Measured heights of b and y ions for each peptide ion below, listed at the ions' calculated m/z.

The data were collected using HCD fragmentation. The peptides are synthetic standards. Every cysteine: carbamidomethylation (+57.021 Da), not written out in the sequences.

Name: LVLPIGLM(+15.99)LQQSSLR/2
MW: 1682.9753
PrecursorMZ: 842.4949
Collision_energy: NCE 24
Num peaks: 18
175.119 10 y1+
213.160 130 b2+
326.244 60 b3+
375.235 10 y3+
423.297 20 b4+
462.267 20 y4+
536.381 20 b5+
590.326 20 y5+
593.402 20 b6+
679.877 999 y12++
706.486 20 b7+
718.384 20 y6+
736.419 360 y13++
831.468 20 y7+
978.504 30 y8+
1091.588 20 y9+
1148.609 60 y10+
1358.746 120 y12+

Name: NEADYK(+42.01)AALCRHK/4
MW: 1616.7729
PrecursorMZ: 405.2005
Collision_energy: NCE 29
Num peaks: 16
147.113 220 y1+
244.093 260 b2+
300.655 20 y4++
315.130 90 b3+
357.197 220 y5++
392.716 340 y6++
396.882 30 y9+++
428.235 999 y7++
430.157 200 b4+
513.287 230 y8++
593.220 70 b5+
594.819 30 y9++
600.303 180 y4+
713.388 130 y5+
784.425 70 y6+
855.462 30 y7+

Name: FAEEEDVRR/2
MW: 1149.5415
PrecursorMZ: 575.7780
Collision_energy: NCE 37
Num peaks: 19
175.119 999 y1+
219.113 899 b2+
273.161 170 y4++
331.220 50 y2+
337.683 290 y5++
348.155 210 b3+
402.204 440 y6++
430.288 420 y3+
466.725 320 y7++
477.198 70 b4+
502.244 609 y8++
545.315 120 y4+
606.241 20 b5+
674.358 90 y5+
721.268 50 b6+
803.401 100 y6+
932.443 90 y7+
976.437 90 b8+
1003.480 60 y8+

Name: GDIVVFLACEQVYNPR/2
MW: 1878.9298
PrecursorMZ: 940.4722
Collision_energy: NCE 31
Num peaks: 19
175.119 80 y1+
272.172 649 y2+
286.140 629 b3+
385.208 589 b4+
386.215 450 y3+
484.277 210 b5+
549.278 300 y4+
631.345 190 b6+
648.346 200 y5+
744.429 70 b7+
776.405 240 y6+
815.466 40 b8+
905.448 220 y7+
1065.478 719 y8+
1136.515 999 y9+
1232.598 20 b11+
1249.599 529 y10+
1396.668 639 y11+
1495.736 220 y12+

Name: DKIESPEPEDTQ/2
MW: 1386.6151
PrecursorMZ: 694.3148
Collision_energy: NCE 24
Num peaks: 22
147.076 460 y1+
244.129 120 b2+
248.124 290 y2+
357.213 100 b3+
363.151 90 y3+
486.256 430 b4+
492.194 20 y4+
570.756 20 b10++
573.288 340 b5+
589.246 999 y5+
621.280 160 b11++
670.341 30 b6+
718.289 30 y6+
799.383 759 b7+
815.342 370 y7+
896.436 20 b8+
902.374 340 y8+
1025.479 150 b9+
1031.416 40 y9+
1140.505 200 b10+
1144.500 50 y10+
1241.553 200 b11+

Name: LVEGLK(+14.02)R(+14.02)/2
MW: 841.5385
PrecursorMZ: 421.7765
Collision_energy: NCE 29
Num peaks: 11
189.135 140 y1+
213.160 210 b2+
251.179 130 y4++
315.700 280 y5++
331.245 30 y2+
342.202 20 b3+
365.235 450 y6++
444.329 20 y3+
501.351 270 y4+
630.393 999 y5+
729.462 180 y6+

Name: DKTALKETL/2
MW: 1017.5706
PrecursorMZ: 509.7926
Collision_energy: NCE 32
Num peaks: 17
132.102 340 y1+
233.150 468 y2+
244.129 839 b2+
345.177 330 b3+
362.192 42 y3+
393.721 64 b7++
416.214 138 b4+
444.245 244 b8++
452.279 340 y8++
490.287 553 y4+
529.298 223 b5+
603.371 340 y5+
657.393 138 b6+
674.408 542 y6+
775.456 999 y7+
786.436 170 b7+
887.483 128 b8+

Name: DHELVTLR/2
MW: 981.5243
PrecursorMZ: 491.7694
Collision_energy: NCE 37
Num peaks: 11
175.119 310 y1+
253.093 989 b2+
288.203 50 y2+
382.136 340 b3+
389.251 140 y3+
434.256 130 y7++
488.319 280 y4+
495.220 70 b4+
594.288 20 b5+
601.403 699 y5+
730.446 999 y6+

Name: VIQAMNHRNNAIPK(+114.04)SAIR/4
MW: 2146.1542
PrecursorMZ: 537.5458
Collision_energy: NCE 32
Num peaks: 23
175.119 100 y1+
213.160 130 b2+
288.203 30 y2+
341.218 60 b3+
359.240 50 y3+
393.235 639 y6++
412.255 20 b4+
417.212 50 b11+++
446.272 320 y4+
589.796 240 b10++
602.988 30 y15+++
625.315 490 b11++
645.674 70 y16+++
677.389 40 y11++
681.857 210 b12++
683.369 40 y17+++
688.410 110 y5+
745.919 50 y12++
785.463 999 y6+
802.940 60 y13++
868.460 90 y14++
898.547 40 y7+
903.979 110 y15++

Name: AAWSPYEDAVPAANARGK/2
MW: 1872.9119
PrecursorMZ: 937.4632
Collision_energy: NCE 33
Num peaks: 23
143.081 20 b2+
329.161 90 b3+
360.235 10 y3+
416.193 90 b4+
431.272 20 y4+
545.315 40 y5+
616.353 30 y6+
676.309 20 b6+
687.390 20 y7+
729.870 110 y14++
773.386 50 y15++
784.442 999 y8+
805.352 20 b7+
883.511 110 y9+
920.378 10 b8+
954.548 160 y10+
991.416 20 b9+
1069.575 140 y11+
1090.484 20 b10+
1198.617 90 y12+
1361.681 50 y13+
1458.734 250 y14+
1545.766 40 y15+

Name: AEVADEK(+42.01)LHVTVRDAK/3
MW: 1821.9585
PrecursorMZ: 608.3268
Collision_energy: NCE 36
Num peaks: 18
147.113 180 y1+
201.087 999 b2+
218.150 140 y2+
300.155 260 b3+
463.264 160 y8++
486.219 180 b5+
489.278 40 y4+
588.346 60 y5+
604.859 190 y10++
669.380 310 y11++
689.394 490 y6+
726.894 500 y12++
762.412 829 y13++
788.462 460 y7+
803.415 70 b14++
811.947 470 y14++
925.521 689 y8+
1038.605 300 y9+